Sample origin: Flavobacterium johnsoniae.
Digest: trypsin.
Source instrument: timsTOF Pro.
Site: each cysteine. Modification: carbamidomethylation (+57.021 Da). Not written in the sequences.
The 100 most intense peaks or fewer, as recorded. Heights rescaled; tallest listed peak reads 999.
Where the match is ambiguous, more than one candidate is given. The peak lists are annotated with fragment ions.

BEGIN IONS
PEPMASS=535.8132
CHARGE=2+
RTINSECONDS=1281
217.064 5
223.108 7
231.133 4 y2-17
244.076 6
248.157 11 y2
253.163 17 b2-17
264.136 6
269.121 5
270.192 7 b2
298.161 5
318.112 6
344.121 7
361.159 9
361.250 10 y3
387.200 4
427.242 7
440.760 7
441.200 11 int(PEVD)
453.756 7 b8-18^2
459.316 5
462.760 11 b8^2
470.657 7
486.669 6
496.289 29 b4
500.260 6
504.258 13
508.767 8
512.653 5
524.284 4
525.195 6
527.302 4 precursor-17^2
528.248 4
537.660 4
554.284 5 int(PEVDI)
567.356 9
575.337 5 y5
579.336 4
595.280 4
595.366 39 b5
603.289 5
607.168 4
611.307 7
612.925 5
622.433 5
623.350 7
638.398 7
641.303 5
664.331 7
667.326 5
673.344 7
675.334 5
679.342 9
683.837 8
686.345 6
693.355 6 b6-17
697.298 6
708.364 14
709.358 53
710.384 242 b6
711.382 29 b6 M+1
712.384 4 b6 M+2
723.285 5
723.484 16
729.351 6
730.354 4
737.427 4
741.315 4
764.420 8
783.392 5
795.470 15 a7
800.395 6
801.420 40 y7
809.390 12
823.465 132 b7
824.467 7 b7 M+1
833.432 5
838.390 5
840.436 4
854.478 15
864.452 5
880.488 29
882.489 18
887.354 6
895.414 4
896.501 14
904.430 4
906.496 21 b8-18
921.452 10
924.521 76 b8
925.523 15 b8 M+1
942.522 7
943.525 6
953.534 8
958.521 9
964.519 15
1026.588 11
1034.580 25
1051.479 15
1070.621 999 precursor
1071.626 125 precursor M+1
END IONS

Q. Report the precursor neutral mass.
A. Take the m/z, subtract 1.00728, multiply what remains by 2, and you get 1069.612 Da.

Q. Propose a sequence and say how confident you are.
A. LRPEVDITK - 99%

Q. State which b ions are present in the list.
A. b2, b4, b5, b6, b7 and b8.